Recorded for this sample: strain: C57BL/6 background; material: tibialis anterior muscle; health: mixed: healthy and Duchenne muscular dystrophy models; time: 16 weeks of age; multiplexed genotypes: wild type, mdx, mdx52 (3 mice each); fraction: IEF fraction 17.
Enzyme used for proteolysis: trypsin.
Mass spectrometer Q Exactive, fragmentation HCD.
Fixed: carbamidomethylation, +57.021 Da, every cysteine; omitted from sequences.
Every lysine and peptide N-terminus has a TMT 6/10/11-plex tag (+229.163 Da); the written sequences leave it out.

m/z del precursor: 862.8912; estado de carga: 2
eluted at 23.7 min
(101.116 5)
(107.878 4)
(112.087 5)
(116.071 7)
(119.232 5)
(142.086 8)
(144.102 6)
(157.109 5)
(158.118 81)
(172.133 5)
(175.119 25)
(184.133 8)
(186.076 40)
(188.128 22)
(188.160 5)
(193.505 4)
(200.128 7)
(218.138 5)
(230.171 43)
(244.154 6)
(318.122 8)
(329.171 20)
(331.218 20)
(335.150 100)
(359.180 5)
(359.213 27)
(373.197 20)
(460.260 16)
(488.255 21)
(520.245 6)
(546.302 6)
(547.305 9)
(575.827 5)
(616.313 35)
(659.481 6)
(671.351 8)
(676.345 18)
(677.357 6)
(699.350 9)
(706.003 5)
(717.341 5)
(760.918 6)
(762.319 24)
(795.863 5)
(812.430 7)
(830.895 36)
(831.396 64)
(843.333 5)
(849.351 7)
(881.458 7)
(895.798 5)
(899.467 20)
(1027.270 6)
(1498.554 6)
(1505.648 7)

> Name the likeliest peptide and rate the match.
EEQM[Oxidation]LSPQSDCR, 99%

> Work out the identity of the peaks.
immonium R-NH3 = 112.087; y1-H2O = 157.109; y1 = 175.119; intact tag = 230.171; y2-NH3 = 318.122; a1 = 331.218; y2 = 335.150; b1 = 359.213; a2 = 460.260; b2 = 488.255; b3 = 616.313; b4-CH4SO = 699.350; y6 = 762.319; b5-CH4SO = 812.430; precursor-CH4SO 2+ = 830.895; precursor-CH4SO 2+ isotope = 831.396; y7 = 849.351; b6-CH4SO = 899.467

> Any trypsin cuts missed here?
No, none.

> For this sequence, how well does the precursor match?
The error is -1.7 ppm relative to the theoretical m/z of 862.8927.

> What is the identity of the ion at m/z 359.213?
The identity of the m/z 359.213 peak is b1: the first residue (E), charge 1+.

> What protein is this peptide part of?
LIM and calponin homology domains 1 (Limch1, A0A571BG24), residues 679 to 690.